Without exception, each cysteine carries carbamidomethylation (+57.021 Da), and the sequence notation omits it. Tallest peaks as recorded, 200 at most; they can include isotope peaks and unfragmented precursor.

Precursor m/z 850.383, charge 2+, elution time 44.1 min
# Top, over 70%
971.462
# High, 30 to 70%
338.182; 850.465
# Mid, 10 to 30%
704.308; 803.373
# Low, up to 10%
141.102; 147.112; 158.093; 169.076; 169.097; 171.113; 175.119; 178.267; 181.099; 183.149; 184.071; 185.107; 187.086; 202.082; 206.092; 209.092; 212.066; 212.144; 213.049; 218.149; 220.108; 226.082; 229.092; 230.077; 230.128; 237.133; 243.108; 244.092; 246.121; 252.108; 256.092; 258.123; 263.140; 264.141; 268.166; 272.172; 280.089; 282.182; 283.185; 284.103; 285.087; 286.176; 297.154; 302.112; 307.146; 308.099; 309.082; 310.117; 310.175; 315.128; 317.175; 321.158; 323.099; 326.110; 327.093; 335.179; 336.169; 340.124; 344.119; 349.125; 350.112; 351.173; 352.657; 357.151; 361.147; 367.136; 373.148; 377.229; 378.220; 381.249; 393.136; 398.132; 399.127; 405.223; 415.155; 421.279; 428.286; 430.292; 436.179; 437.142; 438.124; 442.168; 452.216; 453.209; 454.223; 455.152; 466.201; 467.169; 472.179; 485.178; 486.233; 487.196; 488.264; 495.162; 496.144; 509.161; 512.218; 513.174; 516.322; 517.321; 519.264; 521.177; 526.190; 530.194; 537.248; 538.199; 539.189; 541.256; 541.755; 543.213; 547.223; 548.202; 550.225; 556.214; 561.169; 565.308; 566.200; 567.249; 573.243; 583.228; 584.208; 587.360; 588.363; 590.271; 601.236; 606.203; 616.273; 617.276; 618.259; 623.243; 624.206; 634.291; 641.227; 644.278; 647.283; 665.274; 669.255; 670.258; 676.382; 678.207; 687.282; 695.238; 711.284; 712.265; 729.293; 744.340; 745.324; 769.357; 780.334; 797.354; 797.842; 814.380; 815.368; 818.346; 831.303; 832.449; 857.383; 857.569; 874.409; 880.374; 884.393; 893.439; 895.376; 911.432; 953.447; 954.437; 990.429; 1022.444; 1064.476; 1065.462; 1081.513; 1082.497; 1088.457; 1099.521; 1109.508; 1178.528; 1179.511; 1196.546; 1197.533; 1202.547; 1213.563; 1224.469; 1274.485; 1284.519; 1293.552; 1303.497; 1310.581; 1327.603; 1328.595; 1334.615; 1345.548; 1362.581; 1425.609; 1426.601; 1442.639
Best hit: AWDNNQPAVHNDYR
Probability: 0.99
Monoisotopic mass: 1698.7499 Da; Precursor neutral mass: 1698.751 Da; Residues the ladder does not order: A1-W2
Fragment assignments:
| m/z | ion |
|---|---|
| 141.10 | internal-PA-CO |
| 158.09 | y1-NH3 |
| 169.10 | internal-PA |
| 171.11 | internal-AV |
| 175.12 | y1 |
| 202.08 | internal-DN-CO |
| 229.09 | internal-NN |
| 230.08 | internal-DN |
| 230.13 | a2 |
| 237.13 | internal-VH |
| 243.11 | internal-NQ |
| 252.11 | internal-HN |
| 258.12 | b2 |
| 268.17 | internal-PAV |
| 297.15 | internal-QPA |
| 302.11 | internal-WD |
| 321.16 | y2-NH3 |
| 338.18 | y2 |
| 344.12 | internal-DNN |
| 351.17 | internal-VHN |
| 357.15 | internal-NNQ |
| 367.14 | internal-HND |
| 373.15 | b3 |
| 393.14 | internal-NDY |
| 405.22 | internal-PAVH |
| 436.18 | y3-NH3 |
| 453.21 | y3 |
| 466.20 | internal-VHND |
| 472.18 | internal-DNNQ |
| 486.23 | y8 2+ |
| 487.20 | b4 |
| 519.26 | internal-PAVHN |
| 530.19 | internal-WDNN |
| 541.26 | y9-H2O 2+ |
| 541.76 | y9-NH3 2+ |
| 550.23 | y4-NH3 |
| 567.25 | y4 |
| 573.24 | a5 |
| 583.23 | b5-H2O |
| 584.21 | b5-NH3 |
| 601.24 | b5 |
| 634.29 | internal-PAVHND |
| 687.28 | y5-NH3 |
| 704.31 | y5 |
| 711.28 | b6-H2O |
| 712.27 | b6-NH3 |
| 729.29 | b6 |
| 803.37 | y6 |
| 857.38 | y7-NH3 |
| 874.41 | y7 |
| 953.45 | y8-H2O |
| 954.44 | y8-NH3 |
| 971.46 | y8 |
| 1081.51 | y9-H2O |
| 1082.50 | y9-NH3 |
| 1099.52 | y9 |
| 1196.55 | y10-NH3 |
| 1213.56 | y10 |
| 1310.58 | y11-NH3 |
| 1327.60 | y11 |
| 1328.60 | y11 isotope |
| 1345.55 | b12-NH3 |
| 1362.58 | b12 |
| 1425.61 | y12-NH3 |
| 1426.60 | y12-NH3 isotope |
| 1442.64 | y12 |

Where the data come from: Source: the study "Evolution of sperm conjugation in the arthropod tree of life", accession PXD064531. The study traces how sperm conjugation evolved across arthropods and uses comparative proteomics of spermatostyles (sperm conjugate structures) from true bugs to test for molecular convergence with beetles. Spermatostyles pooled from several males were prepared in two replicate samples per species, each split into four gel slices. Recorded for this sample: organism: Cuerna striata; material: spermatostyles (pooled from several males); extract: SDS-PAGE gel slice, in-gel tryptic digest; fraction: gel slice 3. Digestion: trypsin. Spectra were acquired on Orbitrap Fusion Lumos.